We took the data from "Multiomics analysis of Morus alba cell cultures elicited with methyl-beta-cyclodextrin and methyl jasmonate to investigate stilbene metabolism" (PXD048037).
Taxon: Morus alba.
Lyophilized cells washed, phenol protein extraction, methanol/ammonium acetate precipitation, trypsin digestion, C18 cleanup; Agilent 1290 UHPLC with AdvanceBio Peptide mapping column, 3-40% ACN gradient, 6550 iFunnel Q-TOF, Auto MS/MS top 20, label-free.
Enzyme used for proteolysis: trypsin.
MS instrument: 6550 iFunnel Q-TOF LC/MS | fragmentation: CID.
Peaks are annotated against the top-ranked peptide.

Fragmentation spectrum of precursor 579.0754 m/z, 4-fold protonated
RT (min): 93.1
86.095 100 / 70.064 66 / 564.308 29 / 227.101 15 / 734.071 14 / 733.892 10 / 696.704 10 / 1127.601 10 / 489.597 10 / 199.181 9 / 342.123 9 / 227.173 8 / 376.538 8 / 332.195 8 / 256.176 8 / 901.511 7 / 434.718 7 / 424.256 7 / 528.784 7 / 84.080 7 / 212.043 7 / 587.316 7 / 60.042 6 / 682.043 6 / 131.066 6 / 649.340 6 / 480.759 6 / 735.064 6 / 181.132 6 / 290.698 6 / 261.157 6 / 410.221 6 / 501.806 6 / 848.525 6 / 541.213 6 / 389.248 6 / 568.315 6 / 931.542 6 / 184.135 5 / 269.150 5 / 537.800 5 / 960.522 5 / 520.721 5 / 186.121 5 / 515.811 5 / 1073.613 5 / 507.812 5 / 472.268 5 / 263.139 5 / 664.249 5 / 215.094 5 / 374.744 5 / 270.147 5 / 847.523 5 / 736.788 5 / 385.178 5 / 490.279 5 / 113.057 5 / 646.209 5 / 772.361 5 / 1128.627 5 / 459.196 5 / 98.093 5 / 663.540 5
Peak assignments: none made
Peptide: no peptide assigned
Observed mass: 2312.272 Da